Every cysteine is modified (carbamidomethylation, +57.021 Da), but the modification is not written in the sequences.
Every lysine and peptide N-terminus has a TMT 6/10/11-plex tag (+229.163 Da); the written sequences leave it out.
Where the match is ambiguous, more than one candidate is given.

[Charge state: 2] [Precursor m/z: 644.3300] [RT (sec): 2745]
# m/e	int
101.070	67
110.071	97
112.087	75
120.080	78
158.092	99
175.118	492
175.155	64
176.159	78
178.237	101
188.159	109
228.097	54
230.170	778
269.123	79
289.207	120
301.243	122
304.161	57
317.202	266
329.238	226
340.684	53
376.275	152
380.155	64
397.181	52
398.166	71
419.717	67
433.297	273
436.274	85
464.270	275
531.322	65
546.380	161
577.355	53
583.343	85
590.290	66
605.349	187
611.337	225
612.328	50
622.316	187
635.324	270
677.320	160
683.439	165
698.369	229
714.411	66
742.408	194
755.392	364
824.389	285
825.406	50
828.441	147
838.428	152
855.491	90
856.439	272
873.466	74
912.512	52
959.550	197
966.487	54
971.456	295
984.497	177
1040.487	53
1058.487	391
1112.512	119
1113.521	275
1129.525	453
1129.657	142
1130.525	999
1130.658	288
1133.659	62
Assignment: SFFSGTQER [99%]
Chemical formula: C54[13C]4H87N14[15N]O18
Bond coverage: 8 of 8
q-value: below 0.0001
Protein: VWFA domain-containing protein (ITGA1, A0ABI7XSL0)
Protein positions: 745-753
Organism: Felis catus
Residues whose order the peaks leave open: none
Peak labels: 175.118 y1; 304.161 y2; 590.290 y5; 677.320 y6; 824.389 y7; 971.456 y8; 317.202 b1; 464.270 b2; 611.337 b3; 698.369 b4; 755.392 b5; 856.439 b6; 984.497 b7; 158.092 y1-NH3; 838.428 b6-H2O; 966.487 b7-H2O; 289.207 a1; 436.274 a2; 583.343 a3; 828.441 a6; 635.324 prec-H2O++; 101.070 immonium Q; 112.087 immonium R-NH3; 120.080 immonium F; 230.170 intact tag

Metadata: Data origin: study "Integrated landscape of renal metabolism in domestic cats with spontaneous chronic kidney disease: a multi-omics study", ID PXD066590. In terms of species, the sample is from Felis catus. Sample details: material: kidney cortex. Digestion enzyme: trypsin. The experiment used Orbitrap Fusion Lumos as its mass spectrometer.